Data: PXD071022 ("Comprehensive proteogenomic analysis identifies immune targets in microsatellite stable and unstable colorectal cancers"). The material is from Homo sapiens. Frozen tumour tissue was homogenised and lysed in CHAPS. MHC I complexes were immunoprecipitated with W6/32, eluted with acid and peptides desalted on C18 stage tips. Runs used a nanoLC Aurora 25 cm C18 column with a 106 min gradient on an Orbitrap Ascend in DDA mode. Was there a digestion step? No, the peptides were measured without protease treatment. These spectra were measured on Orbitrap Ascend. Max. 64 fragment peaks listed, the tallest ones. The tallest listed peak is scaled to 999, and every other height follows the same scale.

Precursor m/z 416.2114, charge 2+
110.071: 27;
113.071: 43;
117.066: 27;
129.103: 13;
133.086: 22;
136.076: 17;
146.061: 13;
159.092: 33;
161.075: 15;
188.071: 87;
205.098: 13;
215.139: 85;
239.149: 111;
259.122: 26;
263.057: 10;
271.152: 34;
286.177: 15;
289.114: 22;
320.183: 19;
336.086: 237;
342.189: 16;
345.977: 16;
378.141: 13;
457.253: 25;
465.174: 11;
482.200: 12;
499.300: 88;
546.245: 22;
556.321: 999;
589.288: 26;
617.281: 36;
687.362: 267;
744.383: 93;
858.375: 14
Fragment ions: 117.066 a2, 215.139 y2, 271.152 internal GGR, 286.177 y3, 342.189 internal GGRA, 499.300 y5, 546.245 b6, 556.321 y6, 589.288 a7, 617.281 b7, 687.362 y7, 744.383 y8
What it could be:
#1 SGMGGRAPV | almost certain
PTMs: none | Elemental formula: C33H58N12O11S | Monoisotopic mass: 830.4069 Da | Mass error: +1.7 ppm | Bond coverage: 6 of 8 | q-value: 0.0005 | From protein: RNA-binding motif protein, X chromosome (RBMX, P38159) | Protein positions: 175-183 | Precursor neutral mass: 830.408 Da | Order not shown by the fragments: G5-R6, P8-V9